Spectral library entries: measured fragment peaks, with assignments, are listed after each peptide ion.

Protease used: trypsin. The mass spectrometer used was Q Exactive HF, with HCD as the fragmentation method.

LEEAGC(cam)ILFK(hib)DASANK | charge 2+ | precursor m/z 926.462
159.092 18
167.118 11
168.066 9
171.149 10
187.144 11
201.123 9
204.086 13
215.139 41 a2
226.119 9
227.103 11
235.144 18
243.134 75 b2
259.092 9 int. EE
261.156 17 y2
263.139 8
325.187 9
330.129 10 int. EEA
332.193 15 y3
342.129 10
372.176 33 b3
419.224 29 y4
443.213 14 b4
490.262 25 y5
513.212 9
605.289 51 y6
644.305 8
658.356 10
660.266 14 b6
759.375 10
773.353 16 b7
819.421 53 y7
886.435 10 b8
894.911 9
966.489 97 y8
1079.574 100 y9
1192.659 42 y10
1352.686 24 y11
1409.708 56 y12
1480.743 30 y13
1609.787 17 y14
Posterior probability: 0.90

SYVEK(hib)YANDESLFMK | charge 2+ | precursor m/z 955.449
159.092 16
159.113 7
167.118 11
169.134 12
170.118 29
173.129 7 int. SL-28
183.113 8 int. SL-18
184.144 7
187.144 25
201.123 17 int. SL
223.108 50 a2
229.118 21 int. VE
235.144 26 int. YV-28
251.103 73 b2
263.139 9 int. YV
278.153 20 y2
282.182 8
300.119 8
326.171 20 int. EK(hib)-18
344.182 16 int. EK(hib)
350.171 27 b3
425.218 24 y3
443.250 19 int. VEK(hib)
479.213 15 b4
489.234 9
538.308 10 y4
576.266 7
625.337 15 y5
658.360 10
675.336 12 b5-18
693.346 15 b5
752.407 7
754.380 15 y6
869.407 13 y7
983.450 36 y8
1054.488 79 y9
1189.570 10
1217.552 100 y10
1431.683 30 y11
1560.726 27 y12
Posterior probability: 0.90

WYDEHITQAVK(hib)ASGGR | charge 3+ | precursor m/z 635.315
152.034 6
159.092 11 imm W
169.061 14
170.060 4
170.118 10
175.119 3 y1
183.149 7
186.087 13
187.144 5
211.144 4
289.162 4 y3
322.155 6 a2
331.185 4 y6^2
340.186 3
376.194 14 y4
447.231 29 y5
574.061 6
590.060 21
652.018 13
661.363 27 y6
673.012 3
673.351 29
695.033 5
716.365 14
732.726 7
748.385 3
754.060 16
759.402 16
760.432 9 y7
765.078 52
780.403 4
780.736 27
785.741 4
786.411 100
831.468 6 y8
859.430 3 y15^2
1060.574 4 y10
1127.481 3 b9-17
1144.506 7 b9
1243.576 7 b10
Posterior probability: 0.90

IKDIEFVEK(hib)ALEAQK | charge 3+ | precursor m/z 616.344
152.107 8
170.117 51
187.108 9
187.144 14
201.123 14 int. DI-28
215.103 16
229.118 13 int. DI
243.134 18 int. IE
258.145 10 y2-17
275.171 13 y2
314.171 12 int. ALE
326.171 16 int. EK(hib)-18
344.181 10 int. EK(hib)
346.208 37 y3
357.213 9 b3
358.160 13 int. DIE
385.208 10 int. ALEA
397.207 10
437.255 11 y7^2
457.238 9 y4-18
475.251 42 y4
505.228 8 int. DIEF
588.335 58 y5
599.340 16 b5
633.324 10
659.372 100 y6
661.393 11
746.407 39 b6
774.482 17
775.482 21
845.477 22 b7
873.502 32 y7
903.525 14
904.523 18
974.522 25 b8
984.533 10 y8-18
991.549 20
1002.546 33 y8
1017.614 19
1132.633 15
Posterior probability: 0.90